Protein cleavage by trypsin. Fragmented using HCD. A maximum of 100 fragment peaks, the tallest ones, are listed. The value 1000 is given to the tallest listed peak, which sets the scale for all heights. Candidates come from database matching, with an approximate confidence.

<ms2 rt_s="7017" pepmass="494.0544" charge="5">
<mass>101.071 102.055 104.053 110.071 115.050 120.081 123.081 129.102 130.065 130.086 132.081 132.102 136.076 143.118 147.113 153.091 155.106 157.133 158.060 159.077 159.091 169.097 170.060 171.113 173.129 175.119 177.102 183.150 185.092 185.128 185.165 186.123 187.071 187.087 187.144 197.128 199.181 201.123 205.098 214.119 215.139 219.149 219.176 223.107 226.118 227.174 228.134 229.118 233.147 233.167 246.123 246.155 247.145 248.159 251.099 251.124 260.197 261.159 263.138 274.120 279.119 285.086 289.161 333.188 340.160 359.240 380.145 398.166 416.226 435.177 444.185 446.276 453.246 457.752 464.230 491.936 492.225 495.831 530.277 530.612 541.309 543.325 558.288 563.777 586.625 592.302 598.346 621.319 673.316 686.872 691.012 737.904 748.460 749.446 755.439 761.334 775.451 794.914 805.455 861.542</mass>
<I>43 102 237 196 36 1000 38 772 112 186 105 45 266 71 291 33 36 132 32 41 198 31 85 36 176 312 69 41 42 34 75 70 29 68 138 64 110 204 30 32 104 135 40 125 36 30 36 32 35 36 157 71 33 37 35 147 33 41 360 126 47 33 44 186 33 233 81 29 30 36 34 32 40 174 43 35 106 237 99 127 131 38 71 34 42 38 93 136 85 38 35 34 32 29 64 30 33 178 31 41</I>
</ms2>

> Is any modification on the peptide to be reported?
Nope.

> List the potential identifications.
MFVGGLSWDTSKKDLKDYFTK [0.99]

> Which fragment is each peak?
147.113 (y1), 248.159 (y2), 558.288 (y4), 673.316 (y5), 457.752 (y7++), 686.872 (y11++), 491.936 (y12+++), 794.914 (y13++), 530.277 (y13+++), 592.302 (y14+++), 621.319 (y15+++), 279.119 (b2), 492.225 (b5), 129.102 (y1-H2O), 130.086 (y1-NH3), 251.124 (a2), 464.230 (a5), 214.119 (internal-VGG), 228.134 (internal-GGL), 104.053 (immonium M), 120.081 (immonium F), 136.076 (immonium Y), 159.091 (immonium W), 530.612 (y13+++ isotope)

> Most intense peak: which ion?
The annotation at m/z 120.081 is immonium F, which stands for the immonium ion of phenylalanine.